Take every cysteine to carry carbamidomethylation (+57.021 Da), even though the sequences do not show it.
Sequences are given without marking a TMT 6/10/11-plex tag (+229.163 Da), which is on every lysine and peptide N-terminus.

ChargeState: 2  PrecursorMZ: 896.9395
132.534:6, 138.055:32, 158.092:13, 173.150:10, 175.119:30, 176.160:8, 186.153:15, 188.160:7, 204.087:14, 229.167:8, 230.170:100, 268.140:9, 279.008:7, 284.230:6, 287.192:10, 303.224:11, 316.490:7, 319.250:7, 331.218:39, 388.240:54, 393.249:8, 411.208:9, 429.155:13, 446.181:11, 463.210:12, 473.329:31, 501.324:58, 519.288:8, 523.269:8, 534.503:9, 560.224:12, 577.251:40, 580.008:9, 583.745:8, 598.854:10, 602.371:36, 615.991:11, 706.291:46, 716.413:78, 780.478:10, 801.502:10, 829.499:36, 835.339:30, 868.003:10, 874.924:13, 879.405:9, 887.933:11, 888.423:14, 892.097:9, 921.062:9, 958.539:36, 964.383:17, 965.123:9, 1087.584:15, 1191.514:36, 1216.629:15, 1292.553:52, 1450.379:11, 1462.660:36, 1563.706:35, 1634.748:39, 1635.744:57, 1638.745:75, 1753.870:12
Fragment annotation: 175.119 [y1], 463.210 [y3], 577.251 [y4], 706.291 [y5], 835.339 [y6], 964.383 [y7], 1191.514 [y9], 1292.553 [y10], 1462.660 [y12], 331.218 [b1], 388.240 [b2], 501.324 [b3], 602.371 [b4], 716.413 [b5], 829.499 [b6], 958.539 [b7], 1087.584 [b8], 1216.629 [b9], 158.092 [y1-NH3], 446.181 [y3-NH3], 560.224 [y4-NH3], 303.224 [a1], 473.329 [a3], 801.502 [a6], 887.933 [precursor-H2O²⁺], 888.423 [precursor-NH3²⁺], 230.170 [cleaved tag]
Assignment: TGLTNIEEENCQR
Certainty: 99%
Elemental formula: C69[13C]4H122N21[15N]O28S
Monoisotopic mass: 1791.8624 Da
Precursor error: +1.1 ppm
Share of listed intensity explained: 62%
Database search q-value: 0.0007
Protein match: Ras GTPase-activating-like protein IQGAP1 (IQGAP1, P46940)
Protein positions: 484-496
Protein's organism: Homo sapiens
Observed mass: 1791.864 Da
Cleavage: one end was not made by the enzyme
Order taken from the database: C11-Q12

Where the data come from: The origin of the sample is Homo sapiens. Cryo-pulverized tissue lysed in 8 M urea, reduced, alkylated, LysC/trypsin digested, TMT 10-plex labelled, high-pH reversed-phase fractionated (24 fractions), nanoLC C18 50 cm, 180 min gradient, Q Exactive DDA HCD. Conditions of this sample: material: lung tissue; clinical group: never-smoker lung adenocarcinoma without EGFR or ALK alteration; extract: tryptic peptides, high-pH reversed-phase fraction, global proteome; fraction: 19. The proteins had been digested by trypsin. The measurements used Q Exactive as the mass spectrometer and HCD for fragmentation.